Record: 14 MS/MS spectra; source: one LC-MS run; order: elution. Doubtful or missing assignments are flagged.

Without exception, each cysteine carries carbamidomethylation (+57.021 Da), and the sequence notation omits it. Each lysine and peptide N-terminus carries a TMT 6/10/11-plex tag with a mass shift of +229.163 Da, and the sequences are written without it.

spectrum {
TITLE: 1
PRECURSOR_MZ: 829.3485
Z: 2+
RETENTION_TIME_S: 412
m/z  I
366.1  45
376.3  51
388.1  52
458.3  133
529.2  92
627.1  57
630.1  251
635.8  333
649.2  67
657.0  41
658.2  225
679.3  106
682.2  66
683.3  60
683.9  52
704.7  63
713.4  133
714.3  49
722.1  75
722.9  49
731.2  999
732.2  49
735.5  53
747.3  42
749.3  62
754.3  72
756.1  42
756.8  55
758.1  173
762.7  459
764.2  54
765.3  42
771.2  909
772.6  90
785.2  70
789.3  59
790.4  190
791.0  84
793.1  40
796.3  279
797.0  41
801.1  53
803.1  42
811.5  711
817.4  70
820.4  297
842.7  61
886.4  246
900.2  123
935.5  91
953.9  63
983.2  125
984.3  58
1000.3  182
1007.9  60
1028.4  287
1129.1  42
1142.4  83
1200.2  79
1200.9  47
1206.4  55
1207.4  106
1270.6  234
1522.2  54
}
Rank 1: EVAENQQNQSS[Phospho]D
Conf.: 90%
Could also be: EVAENQQNQS[Phospho]SD, probability 5%
The fragments leave the site open.
Explained intensity: 30%
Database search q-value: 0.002
From protein: Band 4.1-like protein 2 (EPB41L2, O43491)
Precursor neutral mass: 1656.682 Da
Cleavage: one end was not made by the enzyme
Fragment matches, assuming the first: 388.1 = y3, 458.3 = b2, 529.2 = b3, 630.1 = y5, 658.2 = b4, 754.3 = b5-H2O, 758.1 = y6, 772.6 = b5, 820.4 = precursor-H2O^2, 886.4 = y7, 900.2 = b6, 983.2 = y8-NH3, 984.3 = y8-NH3 isotope, 1000.3 = y8, 1028.4 = b7, 1142.4 = b8, 1270.6 = b9

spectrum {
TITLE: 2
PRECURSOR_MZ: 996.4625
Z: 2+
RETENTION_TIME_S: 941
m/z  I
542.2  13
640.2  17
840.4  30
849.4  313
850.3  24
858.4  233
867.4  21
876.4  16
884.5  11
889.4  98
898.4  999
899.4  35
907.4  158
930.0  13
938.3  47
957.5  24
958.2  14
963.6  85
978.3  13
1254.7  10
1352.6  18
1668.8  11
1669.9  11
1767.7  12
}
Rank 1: S[Phospho]QDRKS[Phospho]ES[Phospho]K
Conf.: 50%
Could also be: another sequence or form, probability 50%
Precursor neutral mass: 1990.910 Da
Fragment matches: 542.2 = b3-H3PO4, 1254.7 = y6-H3PO4

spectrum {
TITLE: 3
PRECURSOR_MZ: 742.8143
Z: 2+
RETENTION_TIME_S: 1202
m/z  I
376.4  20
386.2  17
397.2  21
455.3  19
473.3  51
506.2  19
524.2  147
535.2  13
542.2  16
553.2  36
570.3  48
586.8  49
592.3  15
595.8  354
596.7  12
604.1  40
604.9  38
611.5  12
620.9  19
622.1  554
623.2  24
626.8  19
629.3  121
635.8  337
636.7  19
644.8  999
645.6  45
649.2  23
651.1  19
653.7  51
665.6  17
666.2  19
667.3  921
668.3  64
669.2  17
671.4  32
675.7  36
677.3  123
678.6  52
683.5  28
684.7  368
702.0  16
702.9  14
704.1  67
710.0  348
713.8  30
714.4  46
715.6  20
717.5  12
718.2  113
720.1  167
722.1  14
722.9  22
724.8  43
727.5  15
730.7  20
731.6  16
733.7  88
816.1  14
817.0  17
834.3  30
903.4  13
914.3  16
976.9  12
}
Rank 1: S[Phospho]SS[Phospho]S[Phospho]PPPK
Conf.: 80%
Could also be: SS[Phospho]S[Phospho]S[Phospho]PPPK, probability 15%
The fragments leave the site open.
From protein: Serine/arginine repetitive matrix protein 2 (SRRM2, Q9UQ35)
Precursor neutral mass: 1483.614 Da
Fragment matches, assuming the first: 386.2 = b2-H3PO4, 397.2 = b1, 473.3 = y2, 553.2 = b3-H3PO4, 570.3 = y3, 667.3 = y4, 668.3 = y4 isotope, 720.1 = b4-H3PO4, 733.7 = precursor-H2O^2, 834.3 = y5, 903.4 = y6-H3PO4

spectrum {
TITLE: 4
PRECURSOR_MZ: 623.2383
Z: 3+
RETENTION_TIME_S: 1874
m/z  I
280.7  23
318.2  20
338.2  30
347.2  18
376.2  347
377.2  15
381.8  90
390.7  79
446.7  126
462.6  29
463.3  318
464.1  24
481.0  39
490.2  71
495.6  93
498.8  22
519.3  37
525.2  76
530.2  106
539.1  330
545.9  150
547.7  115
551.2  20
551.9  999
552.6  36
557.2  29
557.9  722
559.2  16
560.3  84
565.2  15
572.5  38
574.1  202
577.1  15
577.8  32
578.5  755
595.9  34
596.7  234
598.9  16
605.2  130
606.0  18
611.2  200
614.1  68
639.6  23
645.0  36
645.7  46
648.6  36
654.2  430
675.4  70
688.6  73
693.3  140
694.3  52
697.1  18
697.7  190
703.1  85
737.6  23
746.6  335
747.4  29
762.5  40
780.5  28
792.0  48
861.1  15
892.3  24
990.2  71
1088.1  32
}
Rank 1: S[Phospho]LS[Phospho]DS[Phospho]ESDDSK
Conf.: 95%
Explained intensity: 53%
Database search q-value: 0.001
From protein: Chromobox protein homolog 3 (CBX3, Q13185)
Precursor neutral mass: 1866.693 Da
Fragment matches: 376.2 = y1, 377.2 = y1 isotope, 381.8 = y5-H2O^2, 390.7 = y5^2, 446.7 = y6-NH3^2 or y6-H2O^2, 463.3 = y2, 495.6 = b6-H3PO4^2, 530.2 = y7-NH3^2 or y7-H2O^2, 539.1 = y7^2 or b7-H3PO4^2, 547.7 = y8-H3PO4^2, 560.3 = y3-H2O, 578.5 = y3, 596.7 = b8-H3PO4^2 or y8^2, 645.7 = b8^2, 654.2 = b9-H3PO4^2, 675.4 = y4-H2O, 693.3 = y4, 697.7 = b10-H3PO4^2, 703.1 = b9^2, 746.6 = b10^2, 780.5 = y5, 990.2 = b6-H3PO4

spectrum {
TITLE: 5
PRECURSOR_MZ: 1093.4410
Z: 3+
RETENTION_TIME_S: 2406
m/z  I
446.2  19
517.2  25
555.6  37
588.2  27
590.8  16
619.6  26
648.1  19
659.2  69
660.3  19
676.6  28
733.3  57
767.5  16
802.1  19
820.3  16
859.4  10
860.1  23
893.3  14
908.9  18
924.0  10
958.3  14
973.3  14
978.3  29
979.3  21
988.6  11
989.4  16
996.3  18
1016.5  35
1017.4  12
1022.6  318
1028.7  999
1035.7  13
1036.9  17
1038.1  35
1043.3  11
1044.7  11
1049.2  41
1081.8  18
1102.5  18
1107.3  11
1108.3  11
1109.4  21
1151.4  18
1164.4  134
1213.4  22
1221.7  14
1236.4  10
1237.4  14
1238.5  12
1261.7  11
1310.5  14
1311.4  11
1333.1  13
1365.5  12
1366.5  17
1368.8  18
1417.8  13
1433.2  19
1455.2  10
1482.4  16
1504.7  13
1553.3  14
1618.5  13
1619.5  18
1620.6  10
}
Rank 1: SEAAAPHTDAGGGLS[Phospho]SDEEEGTS[Phospho]SQ[Deamidated]AEAAR
Conf.: 65%
Could also be: another sequence or form, probability 35%
Precursor neutral mass: 3277.301 Da
Fragment matches: 555.6 = b9^2, 588.2 = b4, 619.6 = b11^2, 659.2 = b5, 660.3 = b5 isotope, 676.6 = b13^2, 733.3 = y7, 860.1 = b16^2, 1109.4 = b9, 1213.4 = y24-H3PO4^2

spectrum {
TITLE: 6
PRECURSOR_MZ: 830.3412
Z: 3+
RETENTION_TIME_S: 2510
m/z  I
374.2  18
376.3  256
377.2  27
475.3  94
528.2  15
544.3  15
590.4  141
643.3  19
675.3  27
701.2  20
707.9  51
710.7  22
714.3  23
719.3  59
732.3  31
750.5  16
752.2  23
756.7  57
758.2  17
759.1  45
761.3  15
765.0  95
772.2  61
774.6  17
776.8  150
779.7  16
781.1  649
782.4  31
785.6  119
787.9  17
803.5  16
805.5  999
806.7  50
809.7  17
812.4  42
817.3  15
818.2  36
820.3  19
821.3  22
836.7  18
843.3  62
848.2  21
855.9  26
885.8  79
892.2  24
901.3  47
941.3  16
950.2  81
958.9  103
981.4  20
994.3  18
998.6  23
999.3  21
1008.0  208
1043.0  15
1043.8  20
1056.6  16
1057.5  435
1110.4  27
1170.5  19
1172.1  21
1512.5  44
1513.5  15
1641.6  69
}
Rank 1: DGY[Phospho]CT[Phospho]ADIEY[Phospho]LEDVK
Conf.: 40%
Could also be: another sequence or form, probability 60%
Precursor neutral mass: 2488.002 Da
Fragment matches: 376.3 = y1, 377.2 = y1 isotope, 475.3 = y2, 590.4 = y3, 719.3 = y4, 805.5 = b4, 885.8 = b11^2, 901.3 = b12-H3PO4^2, 950.2 = b12^2, 958.9 = b13-H3PO4^2, 1008.0 = b13^2, 1057.5 = b14^2 or b6

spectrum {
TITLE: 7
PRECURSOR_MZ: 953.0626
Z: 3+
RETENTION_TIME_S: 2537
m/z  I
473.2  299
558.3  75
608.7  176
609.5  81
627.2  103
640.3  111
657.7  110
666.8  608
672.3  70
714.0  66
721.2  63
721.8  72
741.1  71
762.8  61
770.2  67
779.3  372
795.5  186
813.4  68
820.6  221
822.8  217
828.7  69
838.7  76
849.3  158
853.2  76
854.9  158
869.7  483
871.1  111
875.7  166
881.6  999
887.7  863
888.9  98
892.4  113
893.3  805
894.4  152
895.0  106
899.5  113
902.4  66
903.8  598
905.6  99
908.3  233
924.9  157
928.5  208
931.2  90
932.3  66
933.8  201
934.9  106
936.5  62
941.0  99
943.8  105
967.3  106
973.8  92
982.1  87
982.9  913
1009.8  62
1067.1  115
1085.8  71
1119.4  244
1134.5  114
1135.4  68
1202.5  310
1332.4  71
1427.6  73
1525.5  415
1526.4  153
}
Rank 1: EGAAS[Phospho]PAPET[Phospho]PQPTS[Phospho]PETS[Phospho]PK
Conf.: 90%
Explained intensity: 50%
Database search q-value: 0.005
From protein: Coiled-coil domain-containing protein 9 (CCDC9, Q9Y3X0)
Precursor neutral mass: 2856.166 Da
Fragment matches: 473.2 = y2, 558.3 = b4, 627.2 = b5-H3PO4, 640.3 = y3, 666.8 = y9^2, 721.8 = y10-H2O^2, 762.8 = b13-H3PO4^2, 770.2 = y11-H2O^2, 779.3 = y11^2, 813.4 = b14-H3PO4^2, 869.7 = y12^2, 892.4 = b8-H3PO4, 893.3 = b7, 894.4 = b7 isotope, 933.8 = y14-H3PO4^2, 967.3 = y6, 973.8 = y14-H2O^2, 982.9 = y14^2, 1067.1 = y16^2, 1119.4 = b9, 1134.5 = y7, 1135.4 = y7 isotope, 1202.5 = b10-H3PO4, 1332.4 = y9, 1427.6 = b12-H3PO4, 1525.5 = b12, 1526.4 = b12 isotope

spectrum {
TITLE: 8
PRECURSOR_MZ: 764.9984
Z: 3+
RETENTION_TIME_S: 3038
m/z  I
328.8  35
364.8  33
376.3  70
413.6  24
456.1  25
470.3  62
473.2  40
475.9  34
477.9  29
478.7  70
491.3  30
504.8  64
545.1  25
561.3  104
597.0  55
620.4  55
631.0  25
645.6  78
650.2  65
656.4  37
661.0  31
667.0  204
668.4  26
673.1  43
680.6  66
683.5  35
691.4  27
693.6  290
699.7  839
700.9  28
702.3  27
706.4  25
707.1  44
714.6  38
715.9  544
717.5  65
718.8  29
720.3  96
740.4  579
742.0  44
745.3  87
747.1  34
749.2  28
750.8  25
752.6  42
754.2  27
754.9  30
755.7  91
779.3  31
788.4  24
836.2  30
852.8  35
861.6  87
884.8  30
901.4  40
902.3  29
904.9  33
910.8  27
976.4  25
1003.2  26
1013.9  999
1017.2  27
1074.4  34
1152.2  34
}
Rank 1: RASS[Phospho]DLS[Phospho]IAS[Phospho]SEEDK
Conf.: 45%
Could also be: RAS[Phospho]SDLS[Phospho]IAS[Phospho]SEEDK, probability 35%; RASS[Phospho]DLS[Phospho]IASS[Phospho]EEDK, probability 10%; RAS[Phospho]SDLS[Phospho]IASS[Phospho]EEDK, probability 10%
The fragments leave the site open.
From protein: STE20-like serine/threonine-protein kinase (SLK, Q9H2G2)
Precursor neutral mass: 2291.973 Da
Fragment matches, assuming the first: 364.8 = b5-H3PO4^2, 376.3 = y1, 473.2 = y2-H2O, 491.3 = y2, 504.8 = b7-H3PO4^2, 561.3 = b8-H3PO4^2, 597.0 = b9-H3PO4^2, 620.4 = y3, 720.3 = b10-H2O^2, 788.4 = b12-H3PO4^2, 852.8 = b13-H3PO4^2, 1074.4 = y7

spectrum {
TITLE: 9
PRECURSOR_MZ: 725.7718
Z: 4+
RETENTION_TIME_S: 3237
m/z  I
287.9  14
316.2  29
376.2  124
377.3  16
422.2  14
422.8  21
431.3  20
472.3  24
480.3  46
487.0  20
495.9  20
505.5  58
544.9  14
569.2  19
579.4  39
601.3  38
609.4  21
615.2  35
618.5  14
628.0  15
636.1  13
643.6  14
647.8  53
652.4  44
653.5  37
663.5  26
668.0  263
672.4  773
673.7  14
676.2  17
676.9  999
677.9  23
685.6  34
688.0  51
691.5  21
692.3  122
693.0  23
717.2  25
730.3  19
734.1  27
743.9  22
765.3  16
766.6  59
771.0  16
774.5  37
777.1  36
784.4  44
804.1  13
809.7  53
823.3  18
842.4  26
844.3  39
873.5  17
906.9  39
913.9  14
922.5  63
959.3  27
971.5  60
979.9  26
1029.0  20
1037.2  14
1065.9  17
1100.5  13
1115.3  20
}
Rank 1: ELEENDS[Phospho]ENS[Phospho]EFEDDGS[Phospho]EK
Conf.: 45%
Could also be: another sequence or form, probability 55%
Precursor neutral mass: 2899.058 Da
Fragment matches: 316.2 = y4-H3PO4^2, 376.2 = y1, 377.3 = y1 isotope, 472.3 = b2, 601.3 = b3, 672.4 = y3, 774.5 = y11-H3PO4^2, 784.4 = b11-H3PO4^2, 906.9 = b12^2

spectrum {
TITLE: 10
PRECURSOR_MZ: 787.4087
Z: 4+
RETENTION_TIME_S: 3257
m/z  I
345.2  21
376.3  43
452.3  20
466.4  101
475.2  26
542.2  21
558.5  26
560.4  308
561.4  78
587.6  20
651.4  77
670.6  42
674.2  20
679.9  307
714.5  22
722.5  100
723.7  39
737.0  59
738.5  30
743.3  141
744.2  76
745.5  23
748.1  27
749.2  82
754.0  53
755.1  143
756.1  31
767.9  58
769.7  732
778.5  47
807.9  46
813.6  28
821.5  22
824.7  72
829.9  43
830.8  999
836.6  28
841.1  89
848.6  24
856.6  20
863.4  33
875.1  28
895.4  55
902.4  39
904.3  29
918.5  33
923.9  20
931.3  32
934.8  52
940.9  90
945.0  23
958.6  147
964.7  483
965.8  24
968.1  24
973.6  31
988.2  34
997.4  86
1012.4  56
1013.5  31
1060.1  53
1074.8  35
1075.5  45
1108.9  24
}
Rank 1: DAASKPSGEGSFSKPGDGGS[Phospho]PSK
Conf.: 98%
Explained intensity: 50%
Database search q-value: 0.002
From protein: Insulin receptor substrate 4 (IRS4, O14654)
Precursor neutral mass: 3145.606 Da
Fragment matches: 345.2 = b1, 376.3 = y1, 466.4 = b5^2, 560.4 = y3, 561.4 = y3 isotope, 679.9 = b10^2 or b14^3, 743.3 = y6-H3PO4, 744.2 = y6-H3PO4 isotope, 769.7 = b17^3, 830.8 = b20-H3PO4^3, 988.2 = y15^2

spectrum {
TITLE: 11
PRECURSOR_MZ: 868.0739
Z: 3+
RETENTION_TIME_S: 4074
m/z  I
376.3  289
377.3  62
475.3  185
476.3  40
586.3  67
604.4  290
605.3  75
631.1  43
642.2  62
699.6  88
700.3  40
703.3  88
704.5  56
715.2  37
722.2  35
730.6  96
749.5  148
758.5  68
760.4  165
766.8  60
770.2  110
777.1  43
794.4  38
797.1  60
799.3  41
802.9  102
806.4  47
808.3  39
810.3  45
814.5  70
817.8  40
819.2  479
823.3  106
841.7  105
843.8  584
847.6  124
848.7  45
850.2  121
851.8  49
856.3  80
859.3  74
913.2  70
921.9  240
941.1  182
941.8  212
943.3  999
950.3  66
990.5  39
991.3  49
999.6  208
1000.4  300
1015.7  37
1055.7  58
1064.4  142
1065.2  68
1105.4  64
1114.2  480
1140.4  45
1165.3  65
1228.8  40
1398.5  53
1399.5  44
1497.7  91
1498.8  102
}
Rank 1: VQEES[Phospho]EEEEVDETGVEVK
Conf.: 99%
Explained intensity: 36%
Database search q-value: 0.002
Precursor neutral mass: 2601.200 Da
Cleavage: one end was not made by the enzyme
Fragment matches: 376.3 = y1, 377.3 = y1 isotope, 475.3 = y2, 476.3 = y2 isotope, 604.4 = y3, 605.3 = y3 isotope, 749.5 = b10^2, 760.4 = y5, 921.9 = b13^2, 950.3 = b14^2, 990.5 = y7, 1000.4 = b15^2, 1015.7 = b16-H3PO4^2, 1064.4 = b16^2 or y16-H2O^2, 1114.2 = b17^2, 1140.4 = b7, 1398.5 = b9, 1399.5 = b9 isotope, 1497.7 = b10, 1498.8 = b10 isotope

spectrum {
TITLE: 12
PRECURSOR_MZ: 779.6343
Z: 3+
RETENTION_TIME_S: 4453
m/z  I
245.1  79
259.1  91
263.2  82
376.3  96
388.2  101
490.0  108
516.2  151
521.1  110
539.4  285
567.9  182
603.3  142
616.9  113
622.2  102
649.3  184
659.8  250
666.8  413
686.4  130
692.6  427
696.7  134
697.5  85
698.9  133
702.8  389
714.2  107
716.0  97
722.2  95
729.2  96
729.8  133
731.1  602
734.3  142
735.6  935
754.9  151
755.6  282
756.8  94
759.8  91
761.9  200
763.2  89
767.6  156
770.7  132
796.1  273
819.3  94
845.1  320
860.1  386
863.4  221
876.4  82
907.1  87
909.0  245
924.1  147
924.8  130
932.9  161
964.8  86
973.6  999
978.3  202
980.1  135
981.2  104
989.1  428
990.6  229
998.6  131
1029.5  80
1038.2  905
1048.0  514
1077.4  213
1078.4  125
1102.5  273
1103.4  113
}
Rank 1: EMLMEDVGS[Phospho]EEEQEEED
Conf.: 90%
Explained intensity: 49%
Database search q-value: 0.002
From protein: Nuclear ubiquitous casein and cyclin-dependent kinase substrate 1 (NUCKS1, Q9H1E3)
Precursor neutral mass: 2335.881 Da
Cleavage: one end was not made by the enzyme
Fragment matches: 245.1 = y2-H2O, 263.2 = y2, 490.0 = b2 or b6^2, 521.1 = y4, 567.9 = b8^2, 603.3 = b3, 649.3 = y5, 666.8 = b10-H3PO4^2, 716.0 = b10^2, 731.1 = b11-H3PO4^2, 734.3 = b4, 796.1 = b12-H3PO4^2, 845.1 = b12^2, 860.1 = b13-H3PO4^2, 863.4 = b5, 907.1 = y7, 909.0 = b13^2, 973.6 = b14^2, 978.3 = b6, 989.1 = b15-H3PO4^2, 1038.2 = b15^2, 1077.4 = b7, 1078.4 = b7 isotope, 1102.5 = b16^2

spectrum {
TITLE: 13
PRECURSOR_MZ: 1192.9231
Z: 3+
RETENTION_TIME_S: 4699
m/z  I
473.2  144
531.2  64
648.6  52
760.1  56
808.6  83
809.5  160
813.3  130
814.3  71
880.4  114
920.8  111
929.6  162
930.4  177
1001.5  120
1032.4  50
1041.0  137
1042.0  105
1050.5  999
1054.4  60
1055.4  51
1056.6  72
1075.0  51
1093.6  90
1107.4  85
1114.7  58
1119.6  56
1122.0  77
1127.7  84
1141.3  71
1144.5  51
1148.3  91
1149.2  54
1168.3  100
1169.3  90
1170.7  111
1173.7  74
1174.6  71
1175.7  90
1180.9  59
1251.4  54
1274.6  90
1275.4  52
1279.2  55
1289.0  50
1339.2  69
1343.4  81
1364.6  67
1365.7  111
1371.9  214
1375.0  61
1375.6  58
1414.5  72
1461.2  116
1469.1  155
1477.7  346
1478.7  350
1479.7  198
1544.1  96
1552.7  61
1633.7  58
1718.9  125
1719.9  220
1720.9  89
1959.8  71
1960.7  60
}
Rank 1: TNLTSQSSTTNLPGSPGSPGSPGS[Phospho]PGSPGSVPK as its M+1 isotope
Conf.: 20%
Could also be: TNLTSQSSTTNLPGSPGSPGS[Phospho]PGSPGSPGSVPK as its M+1 isotope, probability 20%; TNLTSQSSTTN[Deamidated]LPGSPGSPGS[Phospho]PGSPGSPGSVPK, probability 15%; TN[Deamidated]LTSQSSTTNLPGSPGSPGS[Phospho]PGSPGSPGSVPK, probability 15%; another sequence or form, probability 30%
Precursor neutral mass: 3575.747 Da (M+1 peak)
Fragment matches, assuming the first: 473.2 = y2, 813.3 = y6, 814.3 = y6 isotope, 880.4 = y18-H3PO4^2, 929.6 = y18^2, 1001.5 = y20^2, 1041.0 = y21-H2O^2, 1054.4 = y9, 1055.4 = y9 isotope, 1114.7 = y23-H3PO4^2, 1375.6 = y12, 1477.7 = b12, 1478.7 = b12 isotope, 1718.9 = b15, 1959.8 = b18, 1960.7 = b18 isotope

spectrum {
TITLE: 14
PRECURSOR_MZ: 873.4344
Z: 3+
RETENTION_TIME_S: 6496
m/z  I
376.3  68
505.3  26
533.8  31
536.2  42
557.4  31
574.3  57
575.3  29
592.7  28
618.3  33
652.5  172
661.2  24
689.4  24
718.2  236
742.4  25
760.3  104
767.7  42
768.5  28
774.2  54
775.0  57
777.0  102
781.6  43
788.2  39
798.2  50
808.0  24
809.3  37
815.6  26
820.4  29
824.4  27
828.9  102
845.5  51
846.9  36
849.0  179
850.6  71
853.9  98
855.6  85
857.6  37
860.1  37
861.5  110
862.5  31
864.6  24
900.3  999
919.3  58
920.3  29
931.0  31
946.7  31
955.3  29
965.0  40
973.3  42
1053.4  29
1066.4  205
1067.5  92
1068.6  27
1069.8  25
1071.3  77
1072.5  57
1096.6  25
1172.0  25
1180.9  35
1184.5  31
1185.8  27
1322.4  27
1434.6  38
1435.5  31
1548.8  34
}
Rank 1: DSLNEMFPSAILN[Deamidated]GT[Phospho]GSPTK
Conf.: 80%
Could also be: DSLNEMFPSAILNGTGS[Phospho]PTK as its M+1 isotope, probability 10%
From protein: MAP7 domain-containing protein 3 (MAP7D3, Q8IWC1)
Precursor neutral mass: 2617.281 Da
Fragment matches, assuming the first: 376.3 = y1, 574.3 = y3, 575.3 = y3 isotope, 652.5 = b10-H2O^2, 718.2 = y5, 760.3 = a5, 777.0 = y13^2, 788.2 = b5, 850.6 = y14^2, 919.3 = b6, 920.3 = b6 isotope, 1053.4 = y8-H2O, 1066.4 = b7, 1067.5 = b7 isotope, 1184.5 = y9, 1434.6 = b11, 1435.5 = b11 isotope

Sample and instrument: In terms of species, the sample is from Homo sapiens. Conditions of this sample: strain: HEK293T; material: cells; extract: phosphopeptide enrichment (Fe-NTA); fraction: 1. Protease for the digest: trypsin. Recorded with CID fragmentation (instrument: Orbitrap Fusion Lumos). Fragments were measured at unit resolution, so match them within 0.5 m/z.